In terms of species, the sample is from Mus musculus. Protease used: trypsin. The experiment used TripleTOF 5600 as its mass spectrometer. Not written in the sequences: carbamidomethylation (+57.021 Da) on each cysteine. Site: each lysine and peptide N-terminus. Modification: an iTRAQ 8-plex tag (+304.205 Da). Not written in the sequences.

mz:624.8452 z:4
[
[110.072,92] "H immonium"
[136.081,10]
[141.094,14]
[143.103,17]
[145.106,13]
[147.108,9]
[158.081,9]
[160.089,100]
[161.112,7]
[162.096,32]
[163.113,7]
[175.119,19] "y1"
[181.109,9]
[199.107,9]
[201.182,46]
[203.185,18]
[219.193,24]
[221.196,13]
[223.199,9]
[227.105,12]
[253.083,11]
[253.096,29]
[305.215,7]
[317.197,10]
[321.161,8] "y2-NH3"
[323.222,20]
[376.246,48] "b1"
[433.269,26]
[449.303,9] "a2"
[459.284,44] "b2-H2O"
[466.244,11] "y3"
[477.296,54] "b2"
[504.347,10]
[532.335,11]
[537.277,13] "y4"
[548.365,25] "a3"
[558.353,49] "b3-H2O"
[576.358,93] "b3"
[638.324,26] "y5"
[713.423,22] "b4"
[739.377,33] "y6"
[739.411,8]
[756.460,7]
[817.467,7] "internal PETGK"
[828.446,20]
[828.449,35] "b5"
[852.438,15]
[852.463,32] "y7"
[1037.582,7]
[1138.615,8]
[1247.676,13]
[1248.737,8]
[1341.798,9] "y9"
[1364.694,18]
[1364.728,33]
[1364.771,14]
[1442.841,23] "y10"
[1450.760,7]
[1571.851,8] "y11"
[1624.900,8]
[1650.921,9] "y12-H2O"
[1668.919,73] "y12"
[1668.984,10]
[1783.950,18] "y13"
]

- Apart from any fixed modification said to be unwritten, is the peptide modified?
  No, none.

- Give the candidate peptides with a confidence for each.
    ATVHDPETGKLTTAQYR, probability 99%

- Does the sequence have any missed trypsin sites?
  Count: 1. Location: after K10.

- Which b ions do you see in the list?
  b1, b2, b3, b4 and b5.

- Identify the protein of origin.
  Isoform 2 of Prolyl 4-hydroxylase subunit alpha-1 (P4ha1, Q60715-2), residues 363 to 379 (not unique: other genes encoding it, 1).

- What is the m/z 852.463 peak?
  Peak at m/z 852.463, assigned y7: the last 7 residues (LTTAQYR), charge 1+.